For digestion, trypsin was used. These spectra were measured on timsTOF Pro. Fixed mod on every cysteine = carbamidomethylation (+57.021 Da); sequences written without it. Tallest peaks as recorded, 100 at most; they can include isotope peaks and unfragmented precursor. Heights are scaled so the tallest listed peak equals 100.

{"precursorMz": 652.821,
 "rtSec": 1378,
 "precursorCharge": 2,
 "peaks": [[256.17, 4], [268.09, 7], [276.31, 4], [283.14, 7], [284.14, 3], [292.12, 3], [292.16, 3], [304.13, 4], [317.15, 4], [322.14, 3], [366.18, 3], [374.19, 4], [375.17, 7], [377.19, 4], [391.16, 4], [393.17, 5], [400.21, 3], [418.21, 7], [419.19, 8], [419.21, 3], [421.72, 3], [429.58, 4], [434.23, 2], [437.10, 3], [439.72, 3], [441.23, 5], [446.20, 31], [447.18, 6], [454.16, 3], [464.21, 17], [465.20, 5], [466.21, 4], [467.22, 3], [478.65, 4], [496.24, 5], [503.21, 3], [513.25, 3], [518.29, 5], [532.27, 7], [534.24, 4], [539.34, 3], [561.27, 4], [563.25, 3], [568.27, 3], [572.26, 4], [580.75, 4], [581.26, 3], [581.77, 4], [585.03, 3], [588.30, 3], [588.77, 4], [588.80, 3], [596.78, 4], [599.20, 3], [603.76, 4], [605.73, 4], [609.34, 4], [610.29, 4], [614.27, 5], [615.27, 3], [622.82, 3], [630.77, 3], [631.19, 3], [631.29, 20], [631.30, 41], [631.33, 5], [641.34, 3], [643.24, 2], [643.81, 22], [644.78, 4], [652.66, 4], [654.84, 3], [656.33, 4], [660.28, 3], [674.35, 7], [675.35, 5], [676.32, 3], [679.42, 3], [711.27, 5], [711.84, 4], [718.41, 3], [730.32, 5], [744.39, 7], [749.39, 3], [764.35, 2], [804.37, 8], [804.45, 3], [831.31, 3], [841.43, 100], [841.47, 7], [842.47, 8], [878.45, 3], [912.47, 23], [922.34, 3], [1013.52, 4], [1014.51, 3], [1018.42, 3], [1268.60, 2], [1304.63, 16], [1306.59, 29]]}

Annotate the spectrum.
| m/z | ion |
|---|---|
| 534.24 | y(4) |
| 631.30 | y(5) |
| 744.39 | y(6) |
| 841.43 | y(7) |
| 912.47 | y(8) |
| 1013.52 | y(9) |
| 292.12 | b(3) |
| 393.17 | b(4) |
| 464.21 | b(5) |
| 561.27 | b(6) |
| 674.35 | b(7) |
| 614.27 | y(5)-NH3 |
| 375.17 | b(4)-H2O |
| 446.20 | b(5)-H2O |
| 656.33 | b(7)-H2O |
| 643.81 | precursor-H2O^2 |
| 1304.63 | precursor |
| 675.35 | b(7) 13C |

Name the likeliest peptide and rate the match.
* YGATAPLPACQR | very strong

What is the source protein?
DUF3089 domain-containing protein (CCNA_01500, A0A0H3C6S2), residues 219 to 230.

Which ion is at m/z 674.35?
It is b(7) at m/z 674.35: the first 7 residues (YGATAPL), charge 1+.

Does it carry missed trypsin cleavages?
Zero missed sites.